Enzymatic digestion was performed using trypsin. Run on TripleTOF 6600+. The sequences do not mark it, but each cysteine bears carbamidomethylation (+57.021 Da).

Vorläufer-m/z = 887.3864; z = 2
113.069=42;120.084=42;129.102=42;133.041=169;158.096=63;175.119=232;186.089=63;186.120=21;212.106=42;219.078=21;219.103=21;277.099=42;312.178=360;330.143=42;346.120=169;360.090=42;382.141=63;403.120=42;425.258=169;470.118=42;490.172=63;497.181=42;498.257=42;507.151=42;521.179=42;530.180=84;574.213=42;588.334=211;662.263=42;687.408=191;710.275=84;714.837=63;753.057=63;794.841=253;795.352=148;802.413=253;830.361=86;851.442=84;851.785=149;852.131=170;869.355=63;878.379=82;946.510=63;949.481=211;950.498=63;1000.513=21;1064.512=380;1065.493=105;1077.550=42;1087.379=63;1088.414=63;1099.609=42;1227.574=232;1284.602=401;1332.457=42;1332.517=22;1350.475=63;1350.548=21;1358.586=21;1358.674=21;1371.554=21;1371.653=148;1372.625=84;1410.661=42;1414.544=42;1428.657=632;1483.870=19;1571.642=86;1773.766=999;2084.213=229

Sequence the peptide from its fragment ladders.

The uncharged mass of the precursor at m/z 887.3864 (2+) is 1772.758 Da.

The y series goes from the C-terminus, and its starting value is water plus a proton (19.018):
y1 175.119: +156.101 = R
y2 312.178: +137.059 = H
y3 425.258: +113.080 = L/I
y4 588.334: +163.076 = Y
y6 802.413: +214.079 = maybe D + V; order not shown
y7 949.481: +147.068 = F
y8 1064.512: +115.031 = D
y9 1227.574: +163.062 = Y
y10 1284.602: +57.028 = G
y11 1371.653: +87.051 = S
y12 1428.657: +57.004 = G
Remaining mass between the last y ion and MH+: 345.11 = an unresolved gap

b ladder, starting at 1.007 for a proton, read from the N-terminus:
b2 186.089: +185.082 = maybe A + N, or G + Q; order not shown
b3 346.120: +160.031 = C(+57.02)
b5 490.172: +144.052 = maybe G + S; order not shown
b(n) 1087.379: +597.207 = an unresolved gap

Between the cleavages of b 1087.379 and y 802.413, by the precursor mass: 115.02 = D
Between the cleavages of b 1087.379 and y 588.334, by the precursor mass: 99.06 = V

So far the sequence reads <gap 185.082>CGSGYDFDVYLHR, with masses in place of the unread parts. Mass does not tell L from I, so L stands for either.

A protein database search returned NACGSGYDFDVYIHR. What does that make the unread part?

185.082: NA, 185.080 by calculation
Whole peptide: calculated 1772.758 Da, measured 1772.758.

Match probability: 0.99
Labelled peaks:
175.119: y(1)
186.089: b(2)
312.178: y(2)
346.120: b(3)
425.258: y(3)
490.172: b(5)
588.334: y(4)
714.837: y(12)++
794.841: y(13)++
802.413: y(6)
830.361: y(14)++
878.379: precursor-H2O++
949.481: y(7)
1064.512: y(8)
1087.379: b(10)
1227.574: y(9)
1284.602: y(10)
1371.653: y(11)
1410.661: y(12)-H2O
1428.657: y(12)
1571.642: y(13)-NH3
1773.766: precursor